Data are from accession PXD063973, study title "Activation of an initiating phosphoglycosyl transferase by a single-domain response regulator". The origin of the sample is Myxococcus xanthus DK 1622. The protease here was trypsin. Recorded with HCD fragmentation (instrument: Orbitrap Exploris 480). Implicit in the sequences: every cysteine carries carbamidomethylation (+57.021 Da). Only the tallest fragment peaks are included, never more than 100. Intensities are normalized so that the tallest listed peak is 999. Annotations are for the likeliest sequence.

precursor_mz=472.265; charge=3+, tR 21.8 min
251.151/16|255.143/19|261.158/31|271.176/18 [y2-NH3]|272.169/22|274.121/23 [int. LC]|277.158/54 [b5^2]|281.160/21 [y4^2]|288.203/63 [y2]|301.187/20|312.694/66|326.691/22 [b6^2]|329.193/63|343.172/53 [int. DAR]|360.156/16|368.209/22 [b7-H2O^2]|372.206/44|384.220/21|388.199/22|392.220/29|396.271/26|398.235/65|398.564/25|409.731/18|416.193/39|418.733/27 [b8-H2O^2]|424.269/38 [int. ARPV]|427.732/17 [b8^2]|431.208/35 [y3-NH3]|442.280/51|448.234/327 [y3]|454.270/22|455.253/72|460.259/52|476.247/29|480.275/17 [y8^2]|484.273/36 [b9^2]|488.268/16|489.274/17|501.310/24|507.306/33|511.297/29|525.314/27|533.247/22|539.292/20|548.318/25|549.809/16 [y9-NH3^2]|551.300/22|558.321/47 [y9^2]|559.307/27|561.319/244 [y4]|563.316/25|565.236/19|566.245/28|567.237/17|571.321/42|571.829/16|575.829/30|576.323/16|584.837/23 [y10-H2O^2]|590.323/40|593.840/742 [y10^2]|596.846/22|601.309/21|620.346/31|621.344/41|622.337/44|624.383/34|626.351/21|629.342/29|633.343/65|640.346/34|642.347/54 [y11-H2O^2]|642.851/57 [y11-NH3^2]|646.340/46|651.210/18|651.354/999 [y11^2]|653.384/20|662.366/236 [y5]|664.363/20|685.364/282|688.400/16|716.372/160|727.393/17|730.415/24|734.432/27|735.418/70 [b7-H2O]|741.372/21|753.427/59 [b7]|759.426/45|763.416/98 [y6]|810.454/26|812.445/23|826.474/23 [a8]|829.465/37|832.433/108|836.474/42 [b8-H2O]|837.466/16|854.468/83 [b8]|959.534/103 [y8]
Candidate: LDARPVTTLCIR [confident, 99%]
Modified residues: only the fixed ones | Calculated mass: 1413.7762 Da | Protein: RNA polymerase-binding protein DksA (MXAN_3200, Q1D7H2) | Position in protein: 96-107 | Taxon: Myxococcus xanthus | Order not fixed by the main ion series: I11-R12